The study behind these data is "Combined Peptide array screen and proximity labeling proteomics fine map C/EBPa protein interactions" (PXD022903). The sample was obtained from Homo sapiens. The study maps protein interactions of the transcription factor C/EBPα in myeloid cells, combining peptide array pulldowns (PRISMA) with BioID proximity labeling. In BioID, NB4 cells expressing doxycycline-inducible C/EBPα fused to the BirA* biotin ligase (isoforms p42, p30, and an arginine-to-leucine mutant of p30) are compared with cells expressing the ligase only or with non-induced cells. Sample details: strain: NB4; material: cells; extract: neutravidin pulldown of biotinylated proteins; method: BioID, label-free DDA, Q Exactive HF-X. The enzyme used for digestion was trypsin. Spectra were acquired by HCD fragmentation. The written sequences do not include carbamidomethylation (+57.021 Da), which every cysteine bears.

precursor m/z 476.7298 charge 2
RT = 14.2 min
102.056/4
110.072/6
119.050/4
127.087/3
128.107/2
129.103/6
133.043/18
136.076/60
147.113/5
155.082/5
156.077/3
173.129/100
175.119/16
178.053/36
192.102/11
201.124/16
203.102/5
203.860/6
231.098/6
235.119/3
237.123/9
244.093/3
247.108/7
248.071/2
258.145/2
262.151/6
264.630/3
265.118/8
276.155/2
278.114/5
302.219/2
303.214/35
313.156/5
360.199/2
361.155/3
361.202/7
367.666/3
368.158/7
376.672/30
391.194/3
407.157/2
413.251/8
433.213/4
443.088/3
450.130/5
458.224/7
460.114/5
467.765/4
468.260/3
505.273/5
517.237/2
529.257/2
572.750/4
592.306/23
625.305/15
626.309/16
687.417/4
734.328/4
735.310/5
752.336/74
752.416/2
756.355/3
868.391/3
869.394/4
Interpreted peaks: {"133.04": "imm(C(cam))", "173.13": "a2", "175.12": "y1", "201.12": "b2", "248.07": "int(CS)", "303.21": "y2", "361.16": "b3", "367.67": "y6-H2O(2+)", "368.16": "y6-NH3(2+)", "376.67": "y6(2+)", "433.21": "y7(2+)", "450.13": "int(CSSD)", "505.27": "y4", "592.31": "y5", "734.33": "y6-H2O", "735.31": "y6-NH3", "752.34": "y6"}
Sequence: SICSSDKR [0.99]
Modifications: only the fixed ones
Formula: C36H65N13O15S
Share of listed intensity explained: 52%
Bond coverage: 6 of 7
Organism: Homo sapiens
Observed mass: 951.445 Da
Specificity: one end was not made by the enzyme
Order taken from the database: S5-D6